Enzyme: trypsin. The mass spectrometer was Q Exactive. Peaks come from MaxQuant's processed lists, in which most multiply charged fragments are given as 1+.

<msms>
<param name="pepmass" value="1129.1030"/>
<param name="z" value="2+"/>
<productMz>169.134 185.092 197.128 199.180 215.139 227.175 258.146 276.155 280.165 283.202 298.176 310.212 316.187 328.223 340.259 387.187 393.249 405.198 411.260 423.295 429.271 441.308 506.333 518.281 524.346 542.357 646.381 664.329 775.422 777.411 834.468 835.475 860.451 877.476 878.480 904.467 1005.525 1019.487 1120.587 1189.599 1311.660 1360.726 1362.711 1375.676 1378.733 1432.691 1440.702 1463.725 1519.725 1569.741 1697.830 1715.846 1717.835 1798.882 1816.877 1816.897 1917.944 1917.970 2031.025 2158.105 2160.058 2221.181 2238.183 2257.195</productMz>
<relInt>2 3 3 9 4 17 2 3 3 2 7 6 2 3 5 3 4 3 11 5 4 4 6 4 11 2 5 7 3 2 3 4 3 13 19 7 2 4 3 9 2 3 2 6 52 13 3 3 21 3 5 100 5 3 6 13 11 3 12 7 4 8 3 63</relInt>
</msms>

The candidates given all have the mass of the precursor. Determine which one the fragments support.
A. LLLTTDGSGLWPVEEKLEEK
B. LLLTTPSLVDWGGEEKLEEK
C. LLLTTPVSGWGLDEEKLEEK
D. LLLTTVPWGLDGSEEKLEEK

LLLTTPVSGWGLDEEKLEEK (C). Matched fragment ions of the b and y series: 14 for A, 14 for B, 19 for C and 15 for D.

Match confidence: 99%
Ions assigned: y2 (276.155) | y3 (405.198) | y4 (518.281) | y5 (646.381) | y6 (775.422) | y7 (904.467) | y8 (1019.487) | y10 (1189.599) | y11 (1375.676) | y12 (1432.691) | y13 (1519.725) | y15 (1715.846) | y16 (1816.897) | y17 (1917.944) | y18 (2031.025) | b2 (227.175) | b3 (340.259) | b4 (441.308) | b5 (542.357) | y2-H2O (258.146) | y3-H2O (387.187) | y15-H2O (1697.830) | y16-H2O (1798.882) | b4-H2O (423.295) | b5-H2O (524.346) | a2 (199.180) | prec-NH3²⁺ (1120.587) | prec (2257.195) | PV-CO internal (169.134) | PV internal (197.128) | LT internal (215.139) | TPV-H2O internal (280.165) | TPV internal (298.176) | LLT-H2O internal (310.212) | LTT internal (316.187) | LLT internal (328.223) | LLTT internal (429.271)